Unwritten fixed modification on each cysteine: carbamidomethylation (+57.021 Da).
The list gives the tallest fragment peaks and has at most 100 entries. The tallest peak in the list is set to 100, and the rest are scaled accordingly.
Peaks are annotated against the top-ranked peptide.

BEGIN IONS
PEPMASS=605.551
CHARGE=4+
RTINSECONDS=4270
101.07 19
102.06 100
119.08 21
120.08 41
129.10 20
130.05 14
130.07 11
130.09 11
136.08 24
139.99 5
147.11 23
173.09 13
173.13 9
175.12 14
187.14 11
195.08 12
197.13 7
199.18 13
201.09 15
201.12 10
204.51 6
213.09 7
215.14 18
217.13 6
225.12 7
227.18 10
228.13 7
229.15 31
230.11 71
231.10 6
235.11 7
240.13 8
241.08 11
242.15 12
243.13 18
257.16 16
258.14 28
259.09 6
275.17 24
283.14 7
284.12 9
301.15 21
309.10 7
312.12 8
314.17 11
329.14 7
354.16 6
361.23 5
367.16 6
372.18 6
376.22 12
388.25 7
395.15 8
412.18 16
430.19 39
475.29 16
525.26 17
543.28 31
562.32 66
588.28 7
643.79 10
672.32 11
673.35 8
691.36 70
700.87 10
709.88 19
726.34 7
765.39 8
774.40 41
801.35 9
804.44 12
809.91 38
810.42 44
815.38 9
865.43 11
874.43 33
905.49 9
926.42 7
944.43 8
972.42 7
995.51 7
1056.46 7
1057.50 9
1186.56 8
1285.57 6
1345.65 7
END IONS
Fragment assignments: no ion series assigned
Sequence: unknown
Observed mass: 2418.175 Da

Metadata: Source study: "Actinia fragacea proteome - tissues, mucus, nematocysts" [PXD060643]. Organism: Actinia fragacea. Sample details: material: nematocysts; extract: SDT buffer protein extract, trypsin digest. Digestion protease: trypsin. The peptides were measured on Q Exactive HF.